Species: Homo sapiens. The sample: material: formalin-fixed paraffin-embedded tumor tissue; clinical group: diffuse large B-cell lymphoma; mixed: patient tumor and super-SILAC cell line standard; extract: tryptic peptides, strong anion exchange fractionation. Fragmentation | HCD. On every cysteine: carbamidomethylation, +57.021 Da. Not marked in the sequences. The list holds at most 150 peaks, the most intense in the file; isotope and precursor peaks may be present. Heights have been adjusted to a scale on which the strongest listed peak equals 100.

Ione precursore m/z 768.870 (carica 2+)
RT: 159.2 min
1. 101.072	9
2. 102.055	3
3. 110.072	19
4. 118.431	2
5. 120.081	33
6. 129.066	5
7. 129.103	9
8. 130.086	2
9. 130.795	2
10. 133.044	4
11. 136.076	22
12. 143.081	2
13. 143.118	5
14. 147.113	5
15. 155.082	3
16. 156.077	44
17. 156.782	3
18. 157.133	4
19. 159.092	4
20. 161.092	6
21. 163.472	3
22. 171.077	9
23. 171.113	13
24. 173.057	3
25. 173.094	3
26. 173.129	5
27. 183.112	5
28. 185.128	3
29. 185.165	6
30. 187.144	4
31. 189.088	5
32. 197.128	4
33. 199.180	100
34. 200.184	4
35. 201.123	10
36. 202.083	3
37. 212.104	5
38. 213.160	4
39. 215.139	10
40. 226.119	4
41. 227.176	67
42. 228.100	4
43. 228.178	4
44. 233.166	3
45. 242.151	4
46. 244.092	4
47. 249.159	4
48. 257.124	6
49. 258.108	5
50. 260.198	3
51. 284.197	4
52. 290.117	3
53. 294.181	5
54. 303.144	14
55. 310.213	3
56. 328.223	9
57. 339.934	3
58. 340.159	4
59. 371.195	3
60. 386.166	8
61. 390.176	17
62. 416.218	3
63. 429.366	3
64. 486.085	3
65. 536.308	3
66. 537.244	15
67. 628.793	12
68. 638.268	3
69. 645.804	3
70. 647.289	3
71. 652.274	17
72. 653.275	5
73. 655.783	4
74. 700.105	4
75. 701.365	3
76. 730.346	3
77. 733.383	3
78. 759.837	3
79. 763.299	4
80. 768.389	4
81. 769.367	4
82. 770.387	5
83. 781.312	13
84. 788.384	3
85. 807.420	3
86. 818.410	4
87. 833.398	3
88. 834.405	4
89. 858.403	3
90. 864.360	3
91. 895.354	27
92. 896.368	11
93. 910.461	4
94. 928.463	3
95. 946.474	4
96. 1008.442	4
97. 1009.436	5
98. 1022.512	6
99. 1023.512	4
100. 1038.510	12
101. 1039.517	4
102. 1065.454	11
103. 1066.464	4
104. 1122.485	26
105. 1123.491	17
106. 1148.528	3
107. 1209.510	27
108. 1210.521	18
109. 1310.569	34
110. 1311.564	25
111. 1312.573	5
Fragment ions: {"199.18": "a2", "227.18": "b2", "156.08": "y1", "1310.57": "y12", "120.08": "Imm-F", "895.35": "y7", "1209.51": "y11", "1122.49": "y10", "1311.56": "y12 isotope", "110.07": "Imm-H", "1210.52": "y11 isotope", "1123.49": "y10 isotope", "390.18": "y3", "652.27": "y5", "537.24": "y4", "303.14": "y2", "781.31": "y6", "171.11": "internal GL", "1065.45": "y9", "215.14": "internal LT", "328.22": "b3", "171.08": "internal TS-H2O", "161.09": "internal TS-CO", "143.12": "internal GL-CO", "1312.57": "y12 2nd isotope", "653.28": "y5 isotope", "189.09": "internal TS", "1066.46": "y9 isotope", "187.14": "internal LT-CO", "228.18": "b2 isotope", "197.13": "internal LT-H2O", "655.78": "y12^2", "244.09": "internal NE", "1008.44": "y8", "763.30": "y6-H2O", "200.18": "a2 isotope", "102.06": "Imm-E", "202.08": "internal SGG", "310.21": "b3-H2O"}
Putative IDs:
#1 LLTSGGLNEDFSFH | 99%
Modified residues: none | Chemical formula: C69H101N17O23 | Matched intensity: 66% | Bonds covered: 12 of 13 | Protein: Translation initiation factor eIF2B subunit beta (EIF2B2, P49770) | Position in protein: 112-125 | Protein's organism: Homo sapiens | Neutral mass: 1535.725 Da | Order taken from the database: none